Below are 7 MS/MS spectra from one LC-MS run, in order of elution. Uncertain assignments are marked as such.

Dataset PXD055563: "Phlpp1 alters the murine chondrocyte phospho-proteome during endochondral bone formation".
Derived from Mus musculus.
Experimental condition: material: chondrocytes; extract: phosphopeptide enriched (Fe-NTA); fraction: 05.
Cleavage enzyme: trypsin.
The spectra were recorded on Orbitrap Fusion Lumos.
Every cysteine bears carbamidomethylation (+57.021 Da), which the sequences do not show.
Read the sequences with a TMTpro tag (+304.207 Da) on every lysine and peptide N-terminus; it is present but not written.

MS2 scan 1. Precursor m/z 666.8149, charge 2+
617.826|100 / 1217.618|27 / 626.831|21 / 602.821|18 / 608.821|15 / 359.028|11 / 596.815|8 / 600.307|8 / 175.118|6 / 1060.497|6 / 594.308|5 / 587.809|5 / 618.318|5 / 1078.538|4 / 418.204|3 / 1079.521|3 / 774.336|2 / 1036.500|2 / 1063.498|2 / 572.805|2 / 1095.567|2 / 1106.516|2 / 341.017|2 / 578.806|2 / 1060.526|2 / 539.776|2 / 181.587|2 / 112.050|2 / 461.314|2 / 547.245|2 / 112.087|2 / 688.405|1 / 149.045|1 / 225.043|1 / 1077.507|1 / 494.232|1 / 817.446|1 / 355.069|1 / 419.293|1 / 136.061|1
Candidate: RASS[Phospho]ENER (medium, 65%) or RAS[Phospho]SENER (very low, 35%)
Precursor neutral mass: 1331.615 Da
Peak identities (first sequence): 112.087 R-NH3 immonium | 175.118 y1 | 418.204 y3 | 461.314 b1 | 547.245 y4 | 617.826 p-H3PO4(2+) | 688.405 b4-H3PO4 | 774.336 y7-H3PO4 | 817.446 b5-H3PO4 | 1060.526 b7-H3PO4

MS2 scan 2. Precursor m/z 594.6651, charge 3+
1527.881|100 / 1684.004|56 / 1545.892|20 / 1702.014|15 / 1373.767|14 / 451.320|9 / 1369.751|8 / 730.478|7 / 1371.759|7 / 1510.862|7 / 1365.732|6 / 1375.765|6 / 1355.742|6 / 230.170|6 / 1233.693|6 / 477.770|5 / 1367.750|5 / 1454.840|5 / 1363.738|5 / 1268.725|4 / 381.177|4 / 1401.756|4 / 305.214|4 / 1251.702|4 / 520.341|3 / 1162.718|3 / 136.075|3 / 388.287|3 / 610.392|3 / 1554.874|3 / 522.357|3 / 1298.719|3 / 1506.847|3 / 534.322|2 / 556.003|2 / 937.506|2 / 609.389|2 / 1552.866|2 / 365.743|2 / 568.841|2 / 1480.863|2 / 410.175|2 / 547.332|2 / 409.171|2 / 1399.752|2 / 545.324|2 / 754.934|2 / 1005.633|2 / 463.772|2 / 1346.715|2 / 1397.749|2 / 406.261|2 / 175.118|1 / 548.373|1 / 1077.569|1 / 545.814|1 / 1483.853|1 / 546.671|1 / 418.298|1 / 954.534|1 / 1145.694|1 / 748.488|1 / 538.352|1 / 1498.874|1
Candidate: TQTYRPLS[Phospho]K (fairly high, 90%)
Chemical formula: C64[13C]14H131N16[15N]4O24P
Precursor neutral mass: 1780.973 Da
Peak identities: 136.075 Y immonium | 305.214 cleaved tag | 365.743 y4-H3PO4(2+) | 406.261 b1 | 451.320 y1 | 477.770 b5(2+) | 520.341 y2-H3PO4 | 534.322 b2 | 730.478 y4-H3PO4 | 937.506 b5-NH3 | 954.534 b5 | 1233.693 b8-H3PO4

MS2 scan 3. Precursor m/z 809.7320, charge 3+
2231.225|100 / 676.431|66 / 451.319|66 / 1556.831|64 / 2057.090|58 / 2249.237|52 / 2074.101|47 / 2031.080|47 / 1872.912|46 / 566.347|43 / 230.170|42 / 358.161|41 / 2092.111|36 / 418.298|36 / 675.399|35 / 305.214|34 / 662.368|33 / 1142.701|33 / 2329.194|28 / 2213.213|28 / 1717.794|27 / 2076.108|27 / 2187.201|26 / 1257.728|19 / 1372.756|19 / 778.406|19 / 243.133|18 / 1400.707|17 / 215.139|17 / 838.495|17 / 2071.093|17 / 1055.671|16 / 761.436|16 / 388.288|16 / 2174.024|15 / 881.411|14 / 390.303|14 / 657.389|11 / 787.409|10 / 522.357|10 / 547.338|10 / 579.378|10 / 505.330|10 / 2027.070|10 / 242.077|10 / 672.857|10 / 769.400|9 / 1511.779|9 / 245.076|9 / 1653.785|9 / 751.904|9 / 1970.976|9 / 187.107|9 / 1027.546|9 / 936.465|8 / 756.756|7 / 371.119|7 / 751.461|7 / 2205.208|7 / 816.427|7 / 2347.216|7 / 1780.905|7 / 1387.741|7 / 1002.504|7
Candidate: LSTS[Phospho]PATRDEAAS[Phospho]PGAK (fairly high, 85%) or LST[Phospho]SPATRDEAAS[Phospho]PGAK (very low, 10%)
Chemical formula: C84[13C]14H167N23[15N]4O39P2
Precursor neutral mass: 2426.174 Da
Peak identities (first sequence): 305.214 cleaved tag | 390.303 a1 | 418.298 b1 | 451.319 y1 | 505.330 b2 | 522.357 y2 | 579.378 y3 | 672.857 b10-H3PO4(2+) | 675.399 b4-H3PO4 | 676.431 y4 | 1556.831 y13-H3PO4 | 1653.785 b13-H3PO4

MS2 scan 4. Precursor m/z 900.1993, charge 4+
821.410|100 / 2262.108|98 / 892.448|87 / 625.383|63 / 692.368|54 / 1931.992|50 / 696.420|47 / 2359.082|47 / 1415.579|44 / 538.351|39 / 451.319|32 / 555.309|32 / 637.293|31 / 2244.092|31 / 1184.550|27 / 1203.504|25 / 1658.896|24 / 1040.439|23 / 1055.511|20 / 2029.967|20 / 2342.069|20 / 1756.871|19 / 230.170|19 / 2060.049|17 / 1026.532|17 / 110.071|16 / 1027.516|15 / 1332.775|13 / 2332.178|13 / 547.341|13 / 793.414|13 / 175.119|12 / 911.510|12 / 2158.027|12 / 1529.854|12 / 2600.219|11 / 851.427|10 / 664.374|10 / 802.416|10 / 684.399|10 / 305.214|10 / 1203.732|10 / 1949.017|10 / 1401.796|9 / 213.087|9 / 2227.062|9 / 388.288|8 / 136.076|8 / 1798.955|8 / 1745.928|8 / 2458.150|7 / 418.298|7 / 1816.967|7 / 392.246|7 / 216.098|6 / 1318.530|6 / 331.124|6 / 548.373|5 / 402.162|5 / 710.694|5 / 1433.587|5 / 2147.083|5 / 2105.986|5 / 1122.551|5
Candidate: LEHSKES[Phospho]QESADQSDVIDSQASSK (fairly high, 90%) or LEHSKESQES[Phospho]ADQSDVIDSQASSK (very low, 5%)
Chemical formula: C128[13C]21H245N34[15N]6O59P
Precursor neutral mass: 3596.768 Da
Peak identities (first sequence): 110.071 H immonium | 216.098 internal QS | 305.214 cleaved tag | 331.124 internal DQS | 402.162 internal SADQ | 418.298 b1 | 451.319 y1 | 538.351 y2 | 547.341 b2 | 625.383 y3 | 684.399 b3 | 696.420 y4 | 911.510 y6 | 1026.532 y7 | 1203.732 b5 | 1332.775 b6 | 1401.796 b7-H3PO4 | 1529.854 b8-H3PO4 | 1658.896 b9-H3PO4 | 1745.928 b10-H3PO4 | 1756.871 b9 | 1816.967 b11-H3PO4 | 1931.992 b12-H3PO4 | 2029.967 b12 | 2060.049 b13-H3PO4 | 2147.083 b14-H3PO4 | 2158.027 b13 | 2227.062 b14-H2O | 2262.108 b15-H3PO4 | 2342.069 b15-H2O

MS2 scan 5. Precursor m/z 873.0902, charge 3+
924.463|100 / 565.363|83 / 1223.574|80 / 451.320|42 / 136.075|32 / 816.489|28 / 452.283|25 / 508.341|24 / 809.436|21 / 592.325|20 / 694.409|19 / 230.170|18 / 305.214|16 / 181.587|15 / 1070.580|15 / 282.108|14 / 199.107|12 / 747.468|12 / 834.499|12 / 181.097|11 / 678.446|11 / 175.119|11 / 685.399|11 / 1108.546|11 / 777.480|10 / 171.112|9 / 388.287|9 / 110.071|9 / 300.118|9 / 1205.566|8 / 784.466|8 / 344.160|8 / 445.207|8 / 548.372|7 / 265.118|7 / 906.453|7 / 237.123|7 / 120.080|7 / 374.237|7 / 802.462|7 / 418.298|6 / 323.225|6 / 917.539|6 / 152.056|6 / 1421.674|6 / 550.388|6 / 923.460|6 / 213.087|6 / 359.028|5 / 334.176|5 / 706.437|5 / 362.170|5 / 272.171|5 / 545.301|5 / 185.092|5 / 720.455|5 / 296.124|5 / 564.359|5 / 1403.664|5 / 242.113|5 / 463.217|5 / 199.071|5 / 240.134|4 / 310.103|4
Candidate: FLEDDPSDPTYTSS[Phospho]LGGK (medium, 80%) or FLEDDPSDPTYTS[Phospho]SLGGK (very low, 15%)
Precursor neutral mass: 2616.249 Da
Peak identities (first sequence): 120.080 F immonium | 136.075 Y immonium | 171.112 internal LG | 181.097 internal PT-H2O | 185.092 internal PS | 199.107 internal PT | 213.087 internal DP | 237.123 internal TY-CO | 265.118 internal TY | 282.108 internal DPS-H2O | 300.118 internal DPS | 305.214 cleaved tag | 344.160 internal PTY-H2O | 362.170 internal PTY | 374.237 y5-H3PO4(2+) | 451.320 y1 | 452.283 b1 | 463.217 internal PTYT | 508.341 y2 | 565.363 b2 | 678.446 y4 | 694.409 b3 | 747.468 y5-H3PO4 | 809.436 b4 | 834.499 y6-H3PO4 | 906.453 b5-H2O | 924.463 b5 | 1108.546 b7 | 1205.566 b8-H2O | 1223.574 b8 | 1403.664 b10-H2O | 1421.674 b10

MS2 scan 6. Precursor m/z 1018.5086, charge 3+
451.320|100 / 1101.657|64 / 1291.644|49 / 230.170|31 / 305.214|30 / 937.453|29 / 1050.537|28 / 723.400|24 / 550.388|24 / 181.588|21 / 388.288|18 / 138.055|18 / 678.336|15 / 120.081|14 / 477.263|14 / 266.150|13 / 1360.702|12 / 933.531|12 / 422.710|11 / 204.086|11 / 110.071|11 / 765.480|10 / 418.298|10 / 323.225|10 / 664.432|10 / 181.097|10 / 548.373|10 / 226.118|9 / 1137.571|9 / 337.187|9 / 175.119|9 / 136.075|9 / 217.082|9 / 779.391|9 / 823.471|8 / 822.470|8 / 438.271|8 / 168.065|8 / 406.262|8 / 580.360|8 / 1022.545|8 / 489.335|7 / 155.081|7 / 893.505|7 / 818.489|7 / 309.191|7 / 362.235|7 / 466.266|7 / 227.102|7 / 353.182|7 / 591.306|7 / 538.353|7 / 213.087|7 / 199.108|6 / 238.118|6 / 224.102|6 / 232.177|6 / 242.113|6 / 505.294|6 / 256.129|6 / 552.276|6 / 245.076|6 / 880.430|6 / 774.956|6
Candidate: GDGGSTTGLSAT[Phospho]PPASLPGS[Phospho]LTNVK (medium, 80%) or GDGGSTTGLSATPPAS[Phospho]LPGS[Phospho]LTNVK (very low, 15%)
Precursor neutral mass: 3052.504 Da
Peak identities (first sequence): 155.081 internal PG | 238.118 internal PAS-H2O | 256.129 internal PAS | 266.150 internal PPA | 305.214 cleaved tag | 353.182 internal PPAS | 362.235 b1 | 451.320 y1 | 466.266 internal PPASL | 477.263 b2 | 550.388 y2 | 591.306 b4 | 664.432 y3 | 678.336 b5 | 765.480 y4 | 779.391 b6 | 880.430 b7 | 937.453 b8 | 1022.545 a9 | 1050.537 b9 | 1101.657 y8-H3PO4 | 1137.571 b10 | 1291.644 b12-H3PO4

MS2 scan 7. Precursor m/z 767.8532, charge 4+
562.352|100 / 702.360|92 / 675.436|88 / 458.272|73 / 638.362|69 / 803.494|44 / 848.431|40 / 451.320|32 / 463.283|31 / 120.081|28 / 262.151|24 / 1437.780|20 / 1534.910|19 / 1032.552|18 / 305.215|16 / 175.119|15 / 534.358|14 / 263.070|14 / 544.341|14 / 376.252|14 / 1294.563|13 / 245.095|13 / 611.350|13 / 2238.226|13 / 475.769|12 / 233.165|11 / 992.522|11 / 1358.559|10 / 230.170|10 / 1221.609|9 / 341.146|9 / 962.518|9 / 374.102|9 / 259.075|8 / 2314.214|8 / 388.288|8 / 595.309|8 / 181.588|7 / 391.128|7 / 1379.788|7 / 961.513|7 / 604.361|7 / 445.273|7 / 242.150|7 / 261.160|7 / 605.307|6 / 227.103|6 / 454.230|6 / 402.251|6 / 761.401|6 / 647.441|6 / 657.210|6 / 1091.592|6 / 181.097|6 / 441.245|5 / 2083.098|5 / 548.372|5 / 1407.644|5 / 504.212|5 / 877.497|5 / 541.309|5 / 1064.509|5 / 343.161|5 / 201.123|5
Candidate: ASVLQM[Oxidation]DSSIFLDDDS[Phospho]NQPM[Oxidation]PVSR (low, 40%) or ASVLQM[Oxidation]DS[Phospho]SIFLDDDSNQPM[Oxidation]PVSR (very low, 30%) or ASVLQM[Oxidation]DSS[Phospho]IFLDDDSNQPM[Oxidation]PVSR (very low, 20%)
Precursor neutral mass: 3067.384 Da
Peak identities (first sequence): 120.081 F immonium | 175.119 y1 | 201.123 internal SI | 233.165 internal IF-CO | 242.150 internal LQ | 245.095 internal PM[Oxidation] | 261.160 internal IF | 262.151 y2 | 263.070 internal M[Oxidation]D | 305.215 cleaved tag | 376.252 b1 | 391.128 internal QM[Oxidation]D | 441.245 y4-NH3 | 445.273 b2-H2O | 458.272 y4 | 463.283 b2 | 504.212 internal LQM[Oxidation]D | 534.358 a3 | 541.309 y5-CH4SO | 544.341 b3-H2O | 562.352 b3 | 605.307 y5 | 638.362 y6-CH4SO | 647.441 a4 | 675.436 b4 | 702.360 y6 | 803.494 b5 | 1221.609 b9-H2O | 1294.563 y22-H2O(2+) | 1358.559 y12-H3PO4